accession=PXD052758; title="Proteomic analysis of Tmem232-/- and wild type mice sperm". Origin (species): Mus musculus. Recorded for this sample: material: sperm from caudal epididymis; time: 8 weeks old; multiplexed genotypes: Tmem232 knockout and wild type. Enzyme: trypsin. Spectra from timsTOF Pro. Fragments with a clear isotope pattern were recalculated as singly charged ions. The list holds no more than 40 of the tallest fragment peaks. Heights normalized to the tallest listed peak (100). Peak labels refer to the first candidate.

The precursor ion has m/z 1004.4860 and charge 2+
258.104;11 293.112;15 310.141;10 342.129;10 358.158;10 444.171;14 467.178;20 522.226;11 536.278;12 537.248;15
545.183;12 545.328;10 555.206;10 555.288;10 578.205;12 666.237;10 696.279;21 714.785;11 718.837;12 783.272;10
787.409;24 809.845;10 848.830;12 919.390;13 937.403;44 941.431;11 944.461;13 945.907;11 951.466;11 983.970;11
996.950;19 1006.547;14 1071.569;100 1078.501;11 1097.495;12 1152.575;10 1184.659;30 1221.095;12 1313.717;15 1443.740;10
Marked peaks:
  1071.57 y9
  536.28 y9++
  1184.66 y10
  1313.72 y11
  467.18 b4
  937.40 b8
  919.39 b8-H2O
  310.14 a3
Rank 1: SSYEVEELPVTEQELQK
Certainty: 90%
PTMs: none | Monoisotopic mass: 2006.9684 Da | Error: -5.5 ppm | Share of listed intensity explained: 38% | Source protein: Vacuolar protein sorting 13D (Vps13d, B1ART2) | Position in protein: 3803-3819 | Stretches of unproven order: S1-E4, V5-E6, P9-K17